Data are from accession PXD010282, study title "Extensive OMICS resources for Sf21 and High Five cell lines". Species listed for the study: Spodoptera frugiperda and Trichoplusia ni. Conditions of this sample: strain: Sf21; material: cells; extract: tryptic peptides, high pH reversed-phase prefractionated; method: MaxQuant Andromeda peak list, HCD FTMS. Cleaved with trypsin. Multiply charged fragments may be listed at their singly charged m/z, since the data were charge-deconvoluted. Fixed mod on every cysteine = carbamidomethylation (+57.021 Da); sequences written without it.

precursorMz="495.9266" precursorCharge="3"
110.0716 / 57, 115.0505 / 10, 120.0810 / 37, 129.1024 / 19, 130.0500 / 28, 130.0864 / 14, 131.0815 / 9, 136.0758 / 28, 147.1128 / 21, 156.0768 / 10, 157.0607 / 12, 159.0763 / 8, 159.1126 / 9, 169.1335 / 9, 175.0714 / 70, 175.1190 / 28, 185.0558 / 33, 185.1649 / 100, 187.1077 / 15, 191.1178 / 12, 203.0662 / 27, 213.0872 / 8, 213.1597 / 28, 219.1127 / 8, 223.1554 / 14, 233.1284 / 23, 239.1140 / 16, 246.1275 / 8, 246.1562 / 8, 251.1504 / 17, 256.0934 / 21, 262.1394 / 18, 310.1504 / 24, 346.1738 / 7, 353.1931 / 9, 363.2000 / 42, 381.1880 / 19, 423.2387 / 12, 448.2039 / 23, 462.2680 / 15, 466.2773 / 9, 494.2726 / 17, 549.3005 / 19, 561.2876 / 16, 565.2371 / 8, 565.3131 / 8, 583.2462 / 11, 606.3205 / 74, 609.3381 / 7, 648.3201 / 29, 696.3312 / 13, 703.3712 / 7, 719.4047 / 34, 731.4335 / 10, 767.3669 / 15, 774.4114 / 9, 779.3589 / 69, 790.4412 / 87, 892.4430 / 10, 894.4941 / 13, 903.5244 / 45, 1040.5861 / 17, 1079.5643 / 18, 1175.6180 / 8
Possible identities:
  DSAATHIALGSVSTR - very strong
Chemical formula: C61H104N20O23 | Theoretical neutral mass: 1484.7583 Da | Cleavages seen: 10 of 14 | Residues the ladder does not order: D1-S2, A3-T5, S13-T14
Fragment assignments: 110.0716 -> H immonium | 131.0815 -> int. SA-CO | 159.0763 -> int. SA | 159.1126 -> int. SV-CO | 175.0714 -> a2 | 175.1190 -> y1 | 185.0558 -> b2-H2O | 187.1077 -> int. SV | 203.0662 -> b2 | 223.1554 -> int. HI-CO | 239.1140 -> int. TH | 251.1504 -> int. HI | 256.0934 -> b3-H2O | 310.1504 -> int. ATH | 346.1738 -> y3-NH3 | 363.2000 -> y3 | 381.1880 -> int. AATH | 462.2680 -> y4 | 549.3005 -> y5 | 565.2371 -> b6-H2O | 583.2462 -> b6 | 606.3205 -> y6 | 696.3312 -> b7 | 719.4047 -> y7 | 767.3669 -> b8 | 790.4412 -> y8 | 903.5244 -> y9 | 1040.5861 -> y10